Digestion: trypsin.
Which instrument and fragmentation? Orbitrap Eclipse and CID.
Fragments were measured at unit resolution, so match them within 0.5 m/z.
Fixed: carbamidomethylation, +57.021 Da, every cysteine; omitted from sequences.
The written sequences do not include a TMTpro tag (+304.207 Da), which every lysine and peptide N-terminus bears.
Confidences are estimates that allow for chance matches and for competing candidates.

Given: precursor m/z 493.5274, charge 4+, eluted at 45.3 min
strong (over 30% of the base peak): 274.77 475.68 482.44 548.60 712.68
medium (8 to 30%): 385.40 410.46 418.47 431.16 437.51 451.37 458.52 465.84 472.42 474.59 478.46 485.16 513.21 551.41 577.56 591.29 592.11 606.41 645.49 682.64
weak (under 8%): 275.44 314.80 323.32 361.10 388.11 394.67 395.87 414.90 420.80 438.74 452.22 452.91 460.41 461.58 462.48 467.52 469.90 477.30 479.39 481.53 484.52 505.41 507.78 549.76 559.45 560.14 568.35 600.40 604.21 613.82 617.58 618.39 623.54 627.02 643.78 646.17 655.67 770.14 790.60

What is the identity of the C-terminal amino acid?
The residue is lysine (K).

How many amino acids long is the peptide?
Residues: 12.

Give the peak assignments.
y_2++ 274.77 | b_4++ 410.46 | b_8+++ 418.47 | b_9+++ 437.51 | y_1 451.37 | y_1 M+1 452.22 | b_5++ or y_10+++ 474.59 | b_10+++ 475.68 | y_7++ 513.21 | y_2 548.60 | y_2 M+1 549.76 | b_2 551.41 | b_7++ 591.29 | y_9++ or y_3-NH3 645.49 | b_3 682.64 | b_10++ 712.68 | y_5 790.60

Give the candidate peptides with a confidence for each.
FVMHQPHAGNPK
Confidence in the match: near certain, 99%

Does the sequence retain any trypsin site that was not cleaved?
It has none.

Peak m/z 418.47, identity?
Ion b_8+++ is the peak at m/z 418.47: the first 8 residues (FVMHQPHA), charge 3+.

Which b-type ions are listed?
b2, b3, b4, b7, b8, b9 and b10.

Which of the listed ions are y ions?
y1, y2, y5 and y7.